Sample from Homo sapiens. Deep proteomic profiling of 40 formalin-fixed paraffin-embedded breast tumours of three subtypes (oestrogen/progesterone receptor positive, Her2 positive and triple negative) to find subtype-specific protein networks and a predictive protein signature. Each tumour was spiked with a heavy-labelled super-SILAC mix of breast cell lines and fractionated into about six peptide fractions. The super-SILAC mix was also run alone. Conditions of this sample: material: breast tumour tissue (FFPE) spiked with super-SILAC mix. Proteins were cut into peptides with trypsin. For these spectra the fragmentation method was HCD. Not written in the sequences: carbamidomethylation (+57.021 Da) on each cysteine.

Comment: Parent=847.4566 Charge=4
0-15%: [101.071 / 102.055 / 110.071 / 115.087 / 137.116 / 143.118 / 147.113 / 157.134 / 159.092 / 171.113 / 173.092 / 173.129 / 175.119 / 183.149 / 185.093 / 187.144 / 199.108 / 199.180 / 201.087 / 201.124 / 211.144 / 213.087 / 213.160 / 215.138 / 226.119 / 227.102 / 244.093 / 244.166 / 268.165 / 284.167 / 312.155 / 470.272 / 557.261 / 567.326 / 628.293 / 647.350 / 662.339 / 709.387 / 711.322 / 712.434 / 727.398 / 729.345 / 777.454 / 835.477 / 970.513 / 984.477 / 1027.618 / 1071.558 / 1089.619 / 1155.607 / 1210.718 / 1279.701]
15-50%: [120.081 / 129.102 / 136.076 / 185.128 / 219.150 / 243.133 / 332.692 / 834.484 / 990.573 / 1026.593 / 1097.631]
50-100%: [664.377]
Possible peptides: {"LEDQAATPTGLGSLTPSAAGSTASLVGVGLPPPTPR": "90%"}
Mods: none; Elemental formula: C147H244N40O51; Theoretical neutral mass: 3385.7729 Da; Share of listed intensity explained: 39%; Bond coverage: 12 of 35; Protein match: KN motif and ankyrin repeat domain-containing protein 2 (KANK2, Q63ZY3); Location: 135-170; Species: Homo sapiens; Stretches of unproven order: L1-E2, D3-A5, P8-G10, L11-V26, G27-V28, P33-P35
Fragment matches:
mz,ion
101.071,imm Q
102.055,imm E
175.119,y1
215.138,a2
243.133,b2
268.165,int GLP
284.167,y5^2+
332.692,y6^2+
470.272,y4
557.261,b5
567.326,y5
628.293,b6
647.350,y6-17
664.377,y6
711.322,b7-18
729.345,b7
777.454,y7
834.484,y8
984.477,b10
990.573,y10